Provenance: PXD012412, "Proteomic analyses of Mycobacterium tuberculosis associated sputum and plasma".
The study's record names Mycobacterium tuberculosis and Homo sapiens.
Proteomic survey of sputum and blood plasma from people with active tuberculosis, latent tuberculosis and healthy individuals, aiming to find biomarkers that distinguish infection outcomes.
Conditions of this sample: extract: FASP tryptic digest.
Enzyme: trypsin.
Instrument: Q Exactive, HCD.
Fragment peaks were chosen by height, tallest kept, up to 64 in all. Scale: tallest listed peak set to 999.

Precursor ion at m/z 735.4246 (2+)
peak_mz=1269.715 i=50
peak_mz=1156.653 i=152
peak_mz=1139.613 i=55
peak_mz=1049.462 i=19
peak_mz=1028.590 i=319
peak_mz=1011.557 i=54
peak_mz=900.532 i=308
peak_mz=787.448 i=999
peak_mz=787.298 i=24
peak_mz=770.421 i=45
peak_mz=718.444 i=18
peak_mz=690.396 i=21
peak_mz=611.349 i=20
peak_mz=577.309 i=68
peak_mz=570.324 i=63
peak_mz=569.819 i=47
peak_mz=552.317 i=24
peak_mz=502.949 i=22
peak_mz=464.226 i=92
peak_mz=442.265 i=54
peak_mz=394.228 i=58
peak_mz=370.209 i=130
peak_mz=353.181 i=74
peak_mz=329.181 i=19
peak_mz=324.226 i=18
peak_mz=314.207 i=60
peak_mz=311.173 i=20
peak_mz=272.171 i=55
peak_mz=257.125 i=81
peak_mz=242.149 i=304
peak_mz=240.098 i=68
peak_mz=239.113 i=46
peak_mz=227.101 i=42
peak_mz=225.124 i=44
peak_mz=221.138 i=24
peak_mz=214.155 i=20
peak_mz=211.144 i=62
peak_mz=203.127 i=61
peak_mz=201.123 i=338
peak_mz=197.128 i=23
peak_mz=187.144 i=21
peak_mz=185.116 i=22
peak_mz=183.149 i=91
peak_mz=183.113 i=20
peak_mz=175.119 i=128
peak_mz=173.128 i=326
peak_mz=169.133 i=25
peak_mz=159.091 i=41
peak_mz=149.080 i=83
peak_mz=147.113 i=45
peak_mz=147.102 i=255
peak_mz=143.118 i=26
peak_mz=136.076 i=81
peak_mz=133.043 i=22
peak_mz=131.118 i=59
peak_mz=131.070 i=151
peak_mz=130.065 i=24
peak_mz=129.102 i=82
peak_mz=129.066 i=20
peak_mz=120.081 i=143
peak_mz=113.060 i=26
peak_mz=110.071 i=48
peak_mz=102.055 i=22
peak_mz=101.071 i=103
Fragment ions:
m/z 175.119: y1
m/z 464.226: y4
m/z 577.309: y5
m/z 690.396: y6
m/z 787.448: y7
m/z 394.228: y7++
m/z 900.532: y8
m/z 1028.590: y9
m/z 1156.653: y10
m/z 201.123: b2
m/z 314.207: b3
m/z 442.265: b4
m/z 570.324: b5
m/z 770.421: y7-NH3
m/z 1011.557: y9-NH3
m/z 1139.613: y10-NH3
m/z 569.819: y10-H2O++
m/z 183.113: b2-H2O
m/z 552.317: b5-H2O
m/z 173.128: a2
m/z 183.149: int. LP-CO
m/z 211.144: int. LP
m/z 214.155: int. LQ-CO
m/z 242.149: int. LQ
m/z 257.125: int. QQ
m/z 324.226: int. LPL
m/z 370.209: int. LQQ
m/z 101.071: imm. Q
Potential peptides:
1) SILQQLPLLSAMR (confidence 0.99)
Chemical formula: C65H116N18O18S
Matched intensity: 69%
Backbone bonds with an ion: 9 of 12
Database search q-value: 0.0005
Protein: BPI fold-containing family B member 1 (BPIFB1, Q8TDL5)
Organism: Homo sapiens
Measured neutral mass: 1468.835 Da
Cleavage: one end was not made by the enzyme
Order not fixed by the main ion series: S1-I2, S10-M12